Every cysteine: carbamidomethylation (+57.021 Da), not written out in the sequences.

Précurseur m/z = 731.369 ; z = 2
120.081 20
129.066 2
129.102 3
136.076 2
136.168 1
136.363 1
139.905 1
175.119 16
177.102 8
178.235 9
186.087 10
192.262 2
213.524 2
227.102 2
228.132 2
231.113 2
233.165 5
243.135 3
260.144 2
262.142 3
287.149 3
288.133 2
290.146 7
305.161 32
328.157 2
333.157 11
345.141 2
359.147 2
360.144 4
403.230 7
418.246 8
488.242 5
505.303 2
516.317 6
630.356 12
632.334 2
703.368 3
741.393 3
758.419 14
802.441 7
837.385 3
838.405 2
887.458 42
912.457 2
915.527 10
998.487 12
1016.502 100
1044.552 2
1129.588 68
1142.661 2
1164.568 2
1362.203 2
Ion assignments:
mz,ion
175.12,y1+
290.15,y2+
403.23,y3+
516.32,y4+
630.36,y5+
758.42,y6+
887.46,y7+
1016.50,y8+
1129.59,y9+
129.07,b2+
186.09,b3+
333.16,b4+
741.39,y6-NH3+
998.49,y8-H2O+
305.16,a4+
243.14,internal-IE
120.08,Imm-F
Assignment: GAGFIEEQNLIDR (0.99)
Theoretical neutral mass: 1460.7260 Da; Share of listed intensity explained: 77%; Bonds covered: 11 of 12; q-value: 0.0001; Order taken from the database: G1-A2

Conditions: Organisms in this study: Spodoptera frugiperda and Trichoplusia ni. Conditions of this sample: strain: High Five; material: cells; extract: tryptic peptides, high pH reversed-phase prefractionated; method: MaxQuant Andromeda peak list, HCD FTMS. Proteolytic enzyme: trypsin. Fragments with a clear isotope pattern were recalculated as singly charged ions.